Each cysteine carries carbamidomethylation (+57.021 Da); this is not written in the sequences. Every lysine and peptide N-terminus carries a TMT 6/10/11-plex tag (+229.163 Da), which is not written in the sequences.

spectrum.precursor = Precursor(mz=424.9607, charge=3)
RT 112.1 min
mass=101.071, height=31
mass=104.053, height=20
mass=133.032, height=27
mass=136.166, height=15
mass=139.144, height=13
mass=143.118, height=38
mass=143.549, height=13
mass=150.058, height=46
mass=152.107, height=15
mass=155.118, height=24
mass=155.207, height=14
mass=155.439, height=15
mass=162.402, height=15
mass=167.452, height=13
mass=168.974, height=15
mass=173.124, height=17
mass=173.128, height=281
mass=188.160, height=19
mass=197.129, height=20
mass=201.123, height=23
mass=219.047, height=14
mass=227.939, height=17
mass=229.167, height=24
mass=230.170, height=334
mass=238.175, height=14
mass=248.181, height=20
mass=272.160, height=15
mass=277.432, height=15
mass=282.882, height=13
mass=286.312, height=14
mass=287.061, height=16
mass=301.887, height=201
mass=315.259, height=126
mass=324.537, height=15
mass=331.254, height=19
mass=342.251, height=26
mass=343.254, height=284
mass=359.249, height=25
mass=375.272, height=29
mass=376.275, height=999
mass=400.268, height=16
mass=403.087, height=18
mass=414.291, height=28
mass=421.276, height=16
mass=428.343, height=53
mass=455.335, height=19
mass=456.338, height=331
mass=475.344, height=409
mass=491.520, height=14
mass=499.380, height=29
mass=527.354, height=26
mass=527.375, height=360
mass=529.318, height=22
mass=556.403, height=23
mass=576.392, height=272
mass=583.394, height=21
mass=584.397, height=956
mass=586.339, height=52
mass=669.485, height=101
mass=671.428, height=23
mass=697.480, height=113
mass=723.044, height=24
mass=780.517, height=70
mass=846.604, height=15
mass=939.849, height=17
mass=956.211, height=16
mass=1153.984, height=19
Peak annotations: 376.275: y1, 475.344: y2, 238.175: y2 2+, 576.392: y3, 343.254: b1, 456.338: b2, 527.375: b3, 584.397: b4, 697.480: b5, 359.249: y1-NH3, 400.268: y6-H2O 2+, 780.517: b6-H2O, 315.259: a1, 428.343: a2, 499.380: a3, 556.403: a4, 669.485: a5, 173.128: internal-TV-CO, 201.123: internal-TV, 272.160: internal-GIT, 230.170: tag ion
Plausible peptides:
1. LLAGITVK [high]
Formula: C54[13C]8H111N11[15N]2O14
Theoretical neutral mass: 1271.8583 Da
Precursor mass error: +1.6 ppm
Explained intensity: 81%
Cleavages seen: 7 of 7
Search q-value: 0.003
Observed mass: 1271.860 Da

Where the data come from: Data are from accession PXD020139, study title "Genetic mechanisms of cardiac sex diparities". Source species: Mus musculus. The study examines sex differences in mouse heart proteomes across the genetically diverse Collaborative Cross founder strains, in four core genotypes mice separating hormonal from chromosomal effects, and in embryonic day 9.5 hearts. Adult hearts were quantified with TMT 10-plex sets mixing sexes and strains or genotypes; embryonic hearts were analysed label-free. The sample: material: heart; mixed conditions: sexes and strains or genotypes in one TMT set; fraction: 3. The digestion used trypsin. Mass spectrometer: Q Exactive HF. Fragmentation method: HCD.